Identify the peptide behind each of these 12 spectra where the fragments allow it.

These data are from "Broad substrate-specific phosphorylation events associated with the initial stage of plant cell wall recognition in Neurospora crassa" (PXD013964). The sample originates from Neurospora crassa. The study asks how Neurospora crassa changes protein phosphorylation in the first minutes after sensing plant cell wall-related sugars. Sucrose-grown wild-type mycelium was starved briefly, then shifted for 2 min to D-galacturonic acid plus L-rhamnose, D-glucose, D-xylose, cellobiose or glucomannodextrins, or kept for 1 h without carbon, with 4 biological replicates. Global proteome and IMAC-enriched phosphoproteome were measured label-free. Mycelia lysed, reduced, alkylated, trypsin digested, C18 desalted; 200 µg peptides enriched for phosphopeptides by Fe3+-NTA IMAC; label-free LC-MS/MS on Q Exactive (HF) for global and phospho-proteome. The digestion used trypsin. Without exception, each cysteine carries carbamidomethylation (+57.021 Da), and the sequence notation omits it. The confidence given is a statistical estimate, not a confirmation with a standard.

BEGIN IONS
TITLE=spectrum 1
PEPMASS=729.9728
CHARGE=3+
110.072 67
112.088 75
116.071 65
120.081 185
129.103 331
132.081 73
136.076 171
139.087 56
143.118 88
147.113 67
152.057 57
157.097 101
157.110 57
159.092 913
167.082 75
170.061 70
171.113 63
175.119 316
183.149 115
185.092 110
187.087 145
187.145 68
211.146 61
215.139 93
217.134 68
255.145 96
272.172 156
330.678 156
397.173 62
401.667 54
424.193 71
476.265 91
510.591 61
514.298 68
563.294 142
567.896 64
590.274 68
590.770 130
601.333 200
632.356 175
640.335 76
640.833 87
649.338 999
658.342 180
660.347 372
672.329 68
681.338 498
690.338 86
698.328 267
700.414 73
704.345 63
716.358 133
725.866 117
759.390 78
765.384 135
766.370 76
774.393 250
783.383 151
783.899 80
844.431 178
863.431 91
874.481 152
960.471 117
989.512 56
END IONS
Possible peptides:
1) (-17.03)-QFWPS(+79.97)SRPQS(+79.97)PSPSGFPR [low]
2) (-17.03)-QFWPSS(+79.97)RPQS(+79.97)PSPSGFPR [very low]
3) (-17.03)-QFWPS(+79.97)S(+79.97)RPQSPSPSGFPR [very low]
Labelled peaks for the first candidate:
112.088  immonium R-NH3
120.081  immonium F
157.110  y1-H2O+
159.092  immonium W
175.119  y1+
255.145  y2-NH3+
272.172  y2+
330.678  y6++
476.265  y4+
563.294  y5+
660.347  y6+
844.431  y8+

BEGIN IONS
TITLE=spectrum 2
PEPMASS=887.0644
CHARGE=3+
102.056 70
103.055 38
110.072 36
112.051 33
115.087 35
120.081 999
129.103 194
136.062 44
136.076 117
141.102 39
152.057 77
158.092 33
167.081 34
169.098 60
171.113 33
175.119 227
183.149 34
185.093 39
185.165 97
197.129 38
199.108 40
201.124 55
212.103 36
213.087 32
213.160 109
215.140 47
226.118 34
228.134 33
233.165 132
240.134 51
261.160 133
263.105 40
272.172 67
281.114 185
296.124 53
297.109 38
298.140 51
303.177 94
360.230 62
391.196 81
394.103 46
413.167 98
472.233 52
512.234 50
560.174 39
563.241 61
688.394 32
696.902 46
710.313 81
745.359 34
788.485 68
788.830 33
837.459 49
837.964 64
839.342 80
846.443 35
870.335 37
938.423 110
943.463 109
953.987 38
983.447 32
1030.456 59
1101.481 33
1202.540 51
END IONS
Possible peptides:
1) FLAPAEDVPDT(+79.97)PSSTIVEFGDTDR [low]
2) FLAPAEDVPDTPSS(+79.97)TIVEFGDTDR [very low]
3) FLAPAEDVPDTPSST(+79.97)IVEFGDTDR [very low]
4) FLAPAEDVPDTPS(+79.97)STIVEFGDTDR [very low]
Labelled peaks for the first candidate:
102.056  immonium E
120.081  immonium F
158.092  y1-NH3+
175.119  y1+
233.165  a2+
240.134  internal APA
261.160  b2+
298.140  internal PAE
391.196  y3+
394.103  internal PDT(+79.97)
413.167  internal PAED
512.234  internal PAEDV
563.241  y5+
710.313  y6+
839.342  y7+
938.423  y8+

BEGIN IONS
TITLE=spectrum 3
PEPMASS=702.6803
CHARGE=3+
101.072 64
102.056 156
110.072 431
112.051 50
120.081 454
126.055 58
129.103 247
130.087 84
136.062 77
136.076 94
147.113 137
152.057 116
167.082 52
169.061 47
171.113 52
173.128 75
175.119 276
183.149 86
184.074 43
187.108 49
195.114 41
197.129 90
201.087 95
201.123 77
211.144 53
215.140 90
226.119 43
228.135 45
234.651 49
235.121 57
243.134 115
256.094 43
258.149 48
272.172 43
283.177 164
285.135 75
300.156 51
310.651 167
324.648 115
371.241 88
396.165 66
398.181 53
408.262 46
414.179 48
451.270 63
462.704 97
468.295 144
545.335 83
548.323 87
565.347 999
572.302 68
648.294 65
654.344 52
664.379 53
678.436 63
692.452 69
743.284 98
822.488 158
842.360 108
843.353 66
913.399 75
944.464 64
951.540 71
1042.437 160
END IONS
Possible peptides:
1) RTS(+79.97)NGFVAELEGSLPPPVR [low]
2) RT(+79.97)SNGFVAELEGSLPPPVR [very low]
Labelled peaks for the first candidate:
102.056  immonium E
120.081  immonium F
171.113  internal VA
173.128  internal SL-CO
175.119  y1+
183.149  internal LP-CO
195.114  internal PP
197.129  internal PV
201.087  internal AE
201.123  internal SL
211.144  internal LP
215.140  internal EL-CO
234.651  y4++
243.134  internal EL
283.177  y5++
300.156  internal VAE
371.241  y3+
451.270  y4-NH3+
468.295  y4+
548.323  y5-NH3+
565.347  y5+
678.436  y6+
743.284  b6+
822.488  y8+
842.360  b7+
913.399  b8+
944.464  b9-H3PO4+
951.540  y9+
1042.437  b9+

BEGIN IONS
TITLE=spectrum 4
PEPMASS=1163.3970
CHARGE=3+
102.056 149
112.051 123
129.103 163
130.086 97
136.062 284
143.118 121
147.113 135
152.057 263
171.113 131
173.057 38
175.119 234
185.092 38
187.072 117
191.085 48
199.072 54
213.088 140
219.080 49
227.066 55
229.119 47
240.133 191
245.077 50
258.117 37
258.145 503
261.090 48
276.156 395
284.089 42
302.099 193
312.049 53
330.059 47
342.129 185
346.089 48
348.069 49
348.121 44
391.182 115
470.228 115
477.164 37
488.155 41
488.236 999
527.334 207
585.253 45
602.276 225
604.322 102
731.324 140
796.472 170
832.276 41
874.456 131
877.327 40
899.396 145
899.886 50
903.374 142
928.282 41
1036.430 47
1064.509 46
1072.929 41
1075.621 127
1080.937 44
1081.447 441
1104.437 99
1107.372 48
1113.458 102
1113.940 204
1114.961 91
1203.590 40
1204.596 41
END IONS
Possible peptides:
1) VASMEEDDDDLEDGEIDDS(+79.97)ES(+79.97)EGDENPDEK [fairly high]
Monoisotopic mass: 3487.1703 Da | Backbone bonds with an ion: 11 of 29
Labelled peaks:
102.056  immonium E
129.103  y1-H2O+
130.086  y1-NH3+
143.118  a2+
147.113  y1+
171.113  b2+
173.057  internal DG
185.092  internal PD-CO
187.072  internal GE
191.085  internal SM-CO
213.088  internal PD
219.080  internal SM
227.066  internal ED-H2O
229.119  internal DL
240.133  b3-H2O+
245.077  internal ED
258.145  b3+
261.090  internal ME
276.156  y2+
284.089  internal EDG-H2O
302.099  internal EDG
342.129  internal PDE
346.089  internal DDD
348.121  internal SME
391.182  y3+
470.228  y4-H2O+
477.164  internal SMEE
488.236  y4+
585.253  y5-NH3+
602.276  y5+
731.324  y6+
877.327  b8+
903.374  y8+
1107.372  b10+

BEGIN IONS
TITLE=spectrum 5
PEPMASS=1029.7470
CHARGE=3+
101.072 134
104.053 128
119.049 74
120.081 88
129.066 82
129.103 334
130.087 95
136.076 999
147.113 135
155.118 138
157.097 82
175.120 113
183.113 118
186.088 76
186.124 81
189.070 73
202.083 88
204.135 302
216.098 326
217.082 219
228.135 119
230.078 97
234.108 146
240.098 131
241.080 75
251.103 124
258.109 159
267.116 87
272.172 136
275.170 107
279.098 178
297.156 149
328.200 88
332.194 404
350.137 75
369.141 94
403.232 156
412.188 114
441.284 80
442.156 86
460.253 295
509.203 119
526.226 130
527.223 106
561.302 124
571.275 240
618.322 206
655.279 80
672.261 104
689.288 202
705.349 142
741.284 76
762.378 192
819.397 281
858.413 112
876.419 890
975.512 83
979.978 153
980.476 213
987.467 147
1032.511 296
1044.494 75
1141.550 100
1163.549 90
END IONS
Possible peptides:
1) S(+79.97)INDNYSYNSSSAYDYMGVGGGSGTGAGAGK [fairly high]
Monoisotopic mass: 3086.2237 Da | Backbone bonds with an ion: 14 of 30
Labelled peaks:
101.072  internal GA-CO
104.053  immonium M
129.066  internal GA
129.103  y1-H2O+
130.087  y1-NH3+
136.076  immonium Y
147.113  y1+
157.097  internal GV
183.113  b2-H3PO4+
186.088  internal GAG
186.124  y2-H2O+
189.070  internal MG
202.083  internal NS
204.135  y2+
216.098  internal GTG
228.135  internal IN
230.078  internal ND
251.103  internal YS
275.170  y3+
279.098  internal YD
297.156  b3-H3PO4+
332.194  y4+
350.137  internal AYD
403.232  y5+
412.188  b4-H3PO4+
460.253  y6+
526.226  b5-H3PO4+
561.302  y7+
618.322  y8+
689.288  b6-H3PO4+
705.349  y9+
762.378  y10+
819.397  y11+
858.413  y12-H2O+
876.419  y12+
1032.511  y14+
1163.549  y15+

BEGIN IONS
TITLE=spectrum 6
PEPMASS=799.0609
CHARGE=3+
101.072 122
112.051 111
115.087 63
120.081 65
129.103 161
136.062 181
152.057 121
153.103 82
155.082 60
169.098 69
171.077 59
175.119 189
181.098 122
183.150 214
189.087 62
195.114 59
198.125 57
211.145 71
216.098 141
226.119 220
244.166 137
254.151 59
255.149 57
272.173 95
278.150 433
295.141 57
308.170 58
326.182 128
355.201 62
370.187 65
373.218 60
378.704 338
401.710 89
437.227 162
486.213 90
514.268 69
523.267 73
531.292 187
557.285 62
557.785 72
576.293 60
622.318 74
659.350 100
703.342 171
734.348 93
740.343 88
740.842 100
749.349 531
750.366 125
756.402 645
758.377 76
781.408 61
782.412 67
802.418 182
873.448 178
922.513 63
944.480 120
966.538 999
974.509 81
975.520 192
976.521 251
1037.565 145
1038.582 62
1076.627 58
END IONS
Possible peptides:
1) T(+79.97)PPPEAGAVAATSQAPIPQGTTPR [high]
Monoisotopic mass: 2394.1581 Da | Backbone bonds with an ion: 8 of 23
Labelled peaks:
101.072  immonium Q
169.098  internal AP
171.077  internal TS-H2O
175.119  y1+
181.098  b2-H3PO4+
183.150  internal PI-CO
189.087  internal TS
195.114  internal PP
198.125  internal PQ-CO
211.145  internal PI
216.098  internal SQ
226.119  internal PQ
255.149  y2-NH3+
272.173  y2+
278.150  b3-H3PO4+
370.187  y7-NH3++
373.218  y3+
378.704  y7++
514.268  y5-NH3+
531.292  y5+
659.350  y6+
703.342  b8-H3PO4+
756.402  y7+
802.418  b9-H3PO4+
873.448  b10-H3PO4+
944.480  b11-H3PO4+
966.538  y9+
1037.565  y10+

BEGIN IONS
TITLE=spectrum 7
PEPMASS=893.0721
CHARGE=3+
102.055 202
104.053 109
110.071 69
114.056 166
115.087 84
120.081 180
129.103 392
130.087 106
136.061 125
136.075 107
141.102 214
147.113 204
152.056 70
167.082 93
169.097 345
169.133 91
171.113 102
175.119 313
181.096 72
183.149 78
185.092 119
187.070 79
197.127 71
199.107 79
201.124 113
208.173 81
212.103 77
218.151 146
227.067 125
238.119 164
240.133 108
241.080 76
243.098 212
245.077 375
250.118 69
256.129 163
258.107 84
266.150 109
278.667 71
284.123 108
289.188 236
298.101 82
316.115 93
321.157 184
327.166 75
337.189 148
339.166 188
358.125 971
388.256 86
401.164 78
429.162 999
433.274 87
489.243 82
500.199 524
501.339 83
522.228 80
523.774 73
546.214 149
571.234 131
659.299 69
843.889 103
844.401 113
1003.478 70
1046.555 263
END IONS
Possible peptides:
1) (+42.01)-AEDAAASPAPAST(+79.97)PSNAPADFDLVAAK [very low]
2) (+42.01)-AEDAAASPAPASTPS(+79.97)NAPADFDLVAAK [very low]
3) (+42.01)-AEDAAAS(+79.97)PAPASTPSNAPADFDLVAAK [very low]
4) (+42.01)-AEDAAASPAPAS(+79.97)TPSNAPADFDLVAAK [very low]
Labelled peaks for the first candidate:
102.055  immonium E
114.056  b1+
120.081  immonium F
129.103  y1-H2O+
130.087  y1-NH3+
141.102  internal PA-CO
147.113  y1+
167.082  internal SP-H2O
169.097  internal PA
171.113  internal VA
185.092  internal SP
187.070  internal DA
201.124  y2-NH3+
218.151  y2+
227.067  internal ED-H2O
238.119  internal ASP-H2O
240.133  internal APA
243.098  b2+
245.077  internal ED
256.129  internal ASP
258.107  internal DAA
266.150  internal PAP
284.123  internal PAD
289.188  y3+
298.101  internal EDA-H2O
316.115  internal EDA
327.166  internal AASP
337.189  internal PAPA
358.125  b3+
388.256  y4+
401.164  a4+
429.162  b4+
500.199  b5+
501.339  y5+
523.774  y10++
571.234  b6+
1046.555  y10+

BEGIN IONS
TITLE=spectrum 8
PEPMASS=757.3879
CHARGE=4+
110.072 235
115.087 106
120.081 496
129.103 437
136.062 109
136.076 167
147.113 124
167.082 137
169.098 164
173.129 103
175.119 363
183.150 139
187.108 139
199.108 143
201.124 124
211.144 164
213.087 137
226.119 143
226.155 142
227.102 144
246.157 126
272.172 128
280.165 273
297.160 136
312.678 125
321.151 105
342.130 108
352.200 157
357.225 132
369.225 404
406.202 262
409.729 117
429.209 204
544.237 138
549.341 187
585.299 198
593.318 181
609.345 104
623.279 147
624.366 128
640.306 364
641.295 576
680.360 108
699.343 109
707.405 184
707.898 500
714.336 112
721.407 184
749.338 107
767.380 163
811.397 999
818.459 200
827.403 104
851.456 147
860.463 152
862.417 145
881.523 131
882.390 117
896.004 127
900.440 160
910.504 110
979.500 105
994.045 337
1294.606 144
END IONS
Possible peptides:
1) TRVPS(+79.97)LPSSAGRPATATSVVSIPESEPPR [low]
2) TRVPSLPS(+79.97)SAGRPATATSVVSIPESEPPR [very low]
3) TRVPSLPSS(+79.97)AGRPATATSVVSIPESEPPR [very low]
4) T(+79.97)RVPSLPSSAGRPATATSVVSIPESEPPR [very low]
Labelled peaks for the first candidate:
175.119  y1+
272.172  y2+
352.200  y3-NH3+
357.225  b3+
369.225  y3+
406.202  y7++
585.299  y5+
714.336  y6+
811.397  y7+
860.463  b18-H3PO4++
900.440  b8-H2O+

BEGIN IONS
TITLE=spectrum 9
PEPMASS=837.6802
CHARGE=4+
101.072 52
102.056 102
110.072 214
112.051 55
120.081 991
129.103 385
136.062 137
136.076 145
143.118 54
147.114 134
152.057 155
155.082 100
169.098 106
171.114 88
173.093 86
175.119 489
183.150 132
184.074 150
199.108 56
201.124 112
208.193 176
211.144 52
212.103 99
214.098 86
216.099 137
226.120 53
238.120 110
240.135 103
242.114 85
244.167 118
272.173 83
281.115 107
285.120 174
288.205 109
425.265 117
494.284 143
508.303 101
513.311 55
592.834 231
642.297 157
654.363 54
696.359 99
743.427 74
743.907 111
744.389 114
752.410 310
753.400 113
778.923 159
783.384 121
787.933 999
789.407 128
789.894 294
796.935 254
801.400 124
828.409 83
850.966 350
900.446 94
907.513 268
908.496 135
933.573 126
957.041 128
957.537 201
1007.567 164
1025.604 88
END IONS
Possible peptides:
1) SDSPTPPAIVSPGTVVVAAPNGGQVLSEKHS(+79.97)IR [low]
2) SDSPTPPAIVSPGTVVVAAPNGGQVLS(+79.97)EKHSIR [very low]
Labelled peaks for the first candidate:
101.072  immonium Q
102.056  immonium E
110.072  immonium H
175.119  y1+
240.135  internal AAP
242.114  internal SPG
288.205  y2+
494.284  y4-H3PO4+
752.410  y14-H3PO4++
787.933  y15-H3PO4++
801.400  y14++
828.409  y15-NH3++

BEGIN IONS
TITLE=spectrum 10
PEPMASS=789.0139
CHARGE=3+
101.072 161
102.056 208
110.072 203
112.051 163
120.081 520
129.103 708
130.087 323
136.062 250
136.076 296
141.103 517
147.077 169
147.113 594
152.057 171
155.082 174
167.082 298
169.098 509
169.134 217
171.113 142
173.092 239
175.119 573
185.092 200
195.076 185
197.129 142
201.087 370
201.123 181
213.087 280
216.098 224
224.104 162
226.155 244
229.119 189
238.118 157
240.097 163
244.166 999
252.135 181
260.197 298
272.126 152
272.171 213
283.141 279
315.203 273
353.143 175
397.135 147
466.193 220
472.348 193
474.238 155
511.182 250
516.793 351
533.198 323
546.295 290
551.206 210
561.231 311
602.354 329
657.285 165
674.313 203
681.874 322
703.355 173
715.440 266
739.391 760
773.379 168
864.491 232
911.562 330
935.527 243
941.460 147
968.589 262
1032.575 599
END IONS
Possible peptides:
1) ASTS(+79.97)PATT(+79.97)NGDVAPANYDLVLK [very low]
2) ASTS(+79.97)PAT(+79.97)TNGDVAPANYDLVLK [very low]
3) AS(+79.97)TS(+79.97)PATTNGDVAPANYDLVLK [very low]
4) AST(+79.97)S(+79.97)PATTNGDVAPANYDLVLK [very low]
Labelled peaks for the first candidate:
129.103  y1-H2O+
130.087  y1-NH3+
136.076  immonium Y
147.113  y1+
260.197  y2+
472.348  y4+
516.793  y9++
864.491  y7+
935.527  y8+
1032.575  y9+

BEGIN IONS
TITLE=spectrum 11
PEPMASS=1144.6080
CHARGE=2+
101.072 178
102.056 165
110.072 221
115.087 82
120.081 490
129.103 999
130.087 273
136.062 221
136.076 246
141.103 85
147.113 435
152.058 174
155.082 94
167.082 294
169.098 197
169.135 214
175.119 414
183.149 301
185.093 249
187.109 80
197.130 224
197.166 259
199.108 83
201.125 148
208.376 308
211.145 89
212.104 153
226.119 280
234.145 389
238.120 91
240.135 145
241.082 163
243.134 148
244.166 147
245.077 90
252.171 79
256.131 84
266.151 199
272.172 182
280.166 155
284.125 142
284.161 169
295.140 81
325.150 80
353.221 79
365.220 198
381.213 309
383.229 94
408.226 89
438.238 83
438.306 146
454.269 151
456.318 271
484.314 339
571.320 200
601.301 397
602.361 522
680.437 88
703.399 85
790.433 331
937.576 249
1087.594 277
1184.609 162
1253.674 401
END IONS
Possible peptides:
1) KIELPVSVAPS(+79.97)PTVSTPSASIK [fairly high]
Monoisotopic mass: 2287.2076 Da | Backbone bonds with an ion: 7 of 21
Labelled peaks:
102.056  immonium E
129.103  y1-H2O+
130.087  y1-NH3+
147.113  y1+
238.120  internal PSA-H2O
256.131  internal PSA
266.151  internal PVS-H2O
284.161  internal PVS
353.221  b3-H2O+
383.229  internal PVSV
454.269  internal PVSVA
456.318  a4+
484.314  b4+
680.437  b6+
703.399  y7+
790.433  y8+
937.576  b9+
1087.594  y11+
1184.609  b11-NH3+
1253.674  y13-H3PO4+

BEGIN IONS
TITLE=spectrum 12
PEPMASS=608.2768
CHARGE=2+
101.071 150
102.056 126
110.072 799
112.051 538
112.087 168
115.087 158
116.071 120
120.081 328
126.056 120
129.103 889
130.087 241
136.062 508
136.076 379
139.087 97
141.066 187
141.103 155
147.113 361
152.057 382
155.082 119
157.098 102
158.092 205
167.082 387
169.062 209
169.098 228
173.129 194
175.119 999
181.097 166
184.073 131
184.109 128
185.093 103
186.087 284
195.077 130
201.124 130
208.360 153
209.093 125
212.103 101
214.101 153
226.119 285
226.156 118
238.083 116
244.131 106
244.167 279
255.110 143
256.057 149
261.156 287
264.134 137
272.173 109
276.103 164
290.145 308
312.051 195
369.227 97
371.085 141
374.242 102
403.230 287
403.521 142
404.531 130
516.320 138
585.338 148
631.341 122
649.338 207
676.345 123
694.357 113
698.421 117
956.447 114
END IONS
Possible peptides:
1) ANS(+79.97)TIM(+15.99)QLNK [medium]
2) ANST(+79.97)IM(+15.99)QLNK [very low]
Labelled peaks for the first candidate:
101.071  immonium Q
129.103  y1-H2O+
130.087  y1-NH3+
147.113  y1+
158.092  a2+
169.062  b2-NH3+
186.087  b2+
244.131  y2-NH3+
255.110  b3-H3PO4+
261.156  y2+
374.242  y3+
585.338  y5-CH4SO+
649.338  y5+
698.421  y6-CH4SO+